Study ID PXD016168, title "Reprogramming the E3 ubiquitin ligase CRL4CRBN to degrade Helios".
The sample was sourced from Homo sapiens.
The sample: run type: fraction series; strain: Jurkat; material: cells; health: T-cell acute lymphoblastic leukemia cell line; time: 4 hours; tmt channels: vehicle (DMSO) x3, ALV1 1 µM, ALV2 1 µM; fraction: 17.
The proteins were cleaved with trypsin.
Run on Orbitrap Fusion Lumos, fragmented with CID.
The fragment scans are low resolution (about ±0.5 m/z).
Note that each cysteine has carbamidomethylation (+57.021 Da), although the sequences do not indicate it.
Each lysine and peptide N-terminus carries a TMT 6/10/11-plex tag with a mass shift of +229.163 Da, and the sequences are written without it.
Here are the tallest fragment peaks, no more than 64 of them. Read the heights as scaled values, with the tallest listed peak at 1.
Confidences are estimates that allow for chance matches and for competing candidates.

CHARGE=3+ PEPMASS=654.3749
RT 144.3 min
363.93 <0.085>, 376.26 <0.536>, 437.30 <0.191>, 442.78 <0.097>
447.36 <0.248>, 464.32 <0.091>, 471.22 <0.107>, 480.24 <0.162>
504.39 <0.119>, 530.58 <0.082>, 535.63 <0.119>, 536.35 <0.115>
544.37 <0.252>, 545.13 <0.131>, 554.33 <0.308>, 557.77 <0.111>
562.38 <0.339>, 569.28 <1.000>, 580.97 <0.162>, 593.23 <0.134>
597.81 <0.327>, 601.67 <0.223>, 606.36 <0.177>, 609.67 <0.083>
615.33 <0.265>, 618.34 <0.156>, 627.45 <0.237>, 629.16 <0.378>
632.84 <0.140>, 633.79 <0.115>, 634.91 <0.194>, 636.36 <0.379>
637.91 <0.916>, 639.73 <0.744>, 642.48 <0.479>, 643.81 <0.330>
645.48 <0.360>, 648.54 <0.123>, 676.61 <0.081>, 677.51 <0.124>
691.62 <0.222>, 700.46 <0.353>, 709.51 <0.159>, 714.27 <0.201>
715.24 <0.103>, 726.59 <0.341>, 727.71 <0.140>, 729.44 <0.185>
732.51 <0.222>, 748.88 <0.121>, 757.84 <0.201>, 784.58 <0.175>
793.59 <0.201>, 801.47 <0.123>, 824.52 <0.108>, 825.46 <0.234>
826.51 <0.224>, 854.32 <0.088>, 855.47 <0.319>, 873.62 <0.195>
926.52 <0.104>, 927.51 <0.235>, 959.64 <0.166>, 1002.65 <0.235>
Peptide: AVVQVFEGTS(-h2o)GIDAK
Match confidence: moderate, 80%
Runners-up: AVVQVFEGT(-h2o)SGIDAK, very weak, 5%
Taxon: Homo sapiens | Measured neutral mass: 1960.103 Da
Peak identities (best match): 376.26 [y1], 447.36 [y2], 480.24 [y8^2+], 530.58 [b8^2+], 544.37 [y3-18], 562.38 [y3], 580.97 [b9^2+], 615.33 [b10^2+], 618.34 [y10^2+], 627.45 [b4], 643.81 [b11^2+], 648.54 [precursor-18^3+], 700.46 [b12^2+], 709.51 [b5-17], 726.59 [b5], 727.71 [b5 isotope], 732.51 [y5], 784.58 [b14-18^2+ or y6-17], 793.59 [b14^2+], 801.47 [y6], 873.62 [b6], 959.64 [y8], 1002.65 [b7]